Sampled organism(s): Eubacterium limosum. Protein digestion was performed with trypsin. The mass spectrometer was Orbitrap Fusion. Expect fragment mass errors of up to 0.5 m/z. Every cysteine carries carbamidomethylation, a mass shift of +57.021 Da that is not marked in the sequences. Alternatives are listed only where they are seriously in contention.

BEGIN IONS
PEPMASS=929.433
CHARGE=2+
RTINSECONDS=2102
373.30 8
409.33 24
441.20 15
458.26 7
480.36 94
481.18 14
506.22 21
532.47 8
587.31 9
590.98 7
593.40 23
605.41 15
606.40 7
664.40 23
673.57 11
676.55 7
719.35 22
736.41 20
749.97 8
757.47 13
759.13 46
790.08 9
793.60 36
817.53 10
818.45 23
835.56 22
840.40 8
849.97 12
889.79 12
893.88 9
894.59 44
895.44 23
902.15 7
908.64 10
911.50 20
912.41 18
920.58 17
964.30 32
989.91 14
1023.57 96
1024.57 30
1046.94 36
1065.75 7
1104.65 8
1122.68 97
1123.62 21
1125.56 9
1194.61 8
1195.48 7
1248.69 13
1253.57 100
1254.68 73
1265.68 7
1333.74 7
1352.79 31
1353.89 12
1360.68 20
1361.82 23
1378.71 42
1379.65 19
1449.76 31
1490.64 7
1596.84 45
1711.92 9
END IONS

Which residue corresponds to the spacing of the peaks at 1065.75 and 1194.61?
The difference is 128.86, which corresponds to glutamate (E), residue mass 129.04.

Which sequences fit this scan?
FNDEVMVETEAIAFDK - 99%

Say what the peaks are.
y3 (409.33), y4 (480.36), y4 isotope (481.18), b4 (506.22), b5-H2O (587.31), y5 (593.40), b5 (605.41), b5 isotope (606.40), y6 (664.40), b6-NH3 (719.35), b6 (736.41), y14-H2O(2+) (790.08), y7 (793.60), b7-H2O (817.53), b7-NH3 (818.45), b7 (835.56), y8 (894.59), y8 isotope (895.44), p-H2O(2+) (920.58), y9 (1023.57), y9 isotope (1024.57), b9 (1065.75), y10-H2O (1104.65), y10 (1122.68), y10 isotope (1123.62), b10 (1194.61), b10 isotope (1195.48), b11-NH3 (1248.69), y11 (1253.57), y11 isotope (1254.68), b11 (1265.68), y12 (1352.79), y12 isotope (1353.89), b12-H2O (1360.68), b12 (1378.71), b12 isotope (1379.65), b13 (1449.76), y14 (1596.84), b15 (1711.92)

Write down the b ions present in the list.
b4, b5, b6, b7, b9, b10, b11, b12, b13 and b15.

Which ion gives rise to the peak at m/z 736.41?
mz=736.41; ion=b6; description=the first 6 residues (FNDEVM), charge 1+

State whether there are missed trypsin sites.
There are none.